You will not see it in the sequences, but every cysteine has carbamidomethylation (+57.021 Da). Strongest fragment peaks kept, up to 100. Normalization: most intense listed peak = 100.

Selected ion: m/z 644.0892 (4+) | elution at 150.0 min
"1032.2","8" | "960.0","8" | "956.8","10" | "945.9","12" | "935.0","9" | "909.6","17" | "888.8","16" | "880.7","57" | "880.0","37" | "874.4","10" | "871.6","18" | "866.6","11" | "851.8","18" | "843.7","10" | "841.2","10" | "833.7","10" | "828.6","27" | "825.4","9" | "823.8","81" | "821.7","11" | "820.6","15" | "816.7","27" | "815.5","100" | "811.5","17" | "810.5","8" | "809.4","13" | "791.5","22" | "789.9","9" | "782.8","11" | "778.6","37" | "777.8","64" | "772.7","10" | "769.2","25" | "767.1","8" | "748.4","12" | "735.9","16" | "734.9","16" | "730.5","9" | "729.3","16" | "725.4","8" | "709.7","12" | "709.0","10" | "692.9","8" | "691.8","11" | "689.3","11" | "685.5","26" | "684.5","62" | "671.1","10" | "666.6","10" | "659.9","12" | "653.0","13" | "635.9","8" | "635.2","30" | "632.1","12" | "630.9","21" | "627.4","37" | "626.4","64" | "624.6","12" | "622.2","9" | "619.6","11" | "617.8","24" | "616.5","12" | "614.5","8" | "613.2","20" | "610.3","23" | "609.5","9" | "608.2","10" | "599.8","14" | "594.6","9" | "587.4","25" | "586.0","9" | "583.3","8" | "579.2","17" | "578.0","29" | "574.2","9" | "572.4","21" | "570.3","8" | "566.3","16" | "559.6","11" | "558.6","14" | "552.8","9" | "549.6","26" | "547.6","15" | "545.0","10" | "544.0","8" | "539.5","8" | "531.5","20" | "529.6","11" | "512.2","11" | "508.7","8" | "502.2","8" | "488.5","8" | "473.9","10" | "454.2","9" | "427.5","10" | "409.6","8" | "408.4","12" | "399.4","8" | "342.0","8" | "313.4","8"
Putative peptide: SGRDALEVFEEAINNIMPVLEVK
Conf.: very strong
Close rivals: none in contention
Modified residues: none
Formula: C113H185N29O37S
Error: +2.7 ppm
Neutral mass: 2572.328 Da
Residues the ladder does not order: S1-E7, F9-E11, V19-K23
Interpreted peaks: 587.4 y5, 684.5 y6, 815.5 y7, 635.2 y11++, 671.1 y12++, 729.3 b7, 828.6 b8, 653.0 b12++, 709.7 b13++, 823.8 b15++, 880.0 b16++, 685.5 y6 13C, 730.5 b7 13C

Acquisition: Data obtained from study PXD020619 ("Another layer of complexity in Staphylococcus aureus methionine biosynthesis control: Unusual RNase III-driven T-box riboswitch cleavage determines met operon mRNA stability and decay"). In terms of species, the sample is from Staphylococcus aureus subsp. aureus str. Newman. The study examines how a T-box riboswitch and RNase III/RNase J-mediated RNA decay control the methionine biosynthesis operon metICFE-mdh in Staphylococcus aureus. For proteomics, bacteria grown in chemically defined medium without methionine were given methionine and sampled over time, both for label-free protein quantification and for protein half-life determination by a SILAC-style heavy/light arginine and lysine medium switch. Enzyme: trypsin. Fragmentation type: CID. Expect fragment mass errors of up to 0.5 m/z.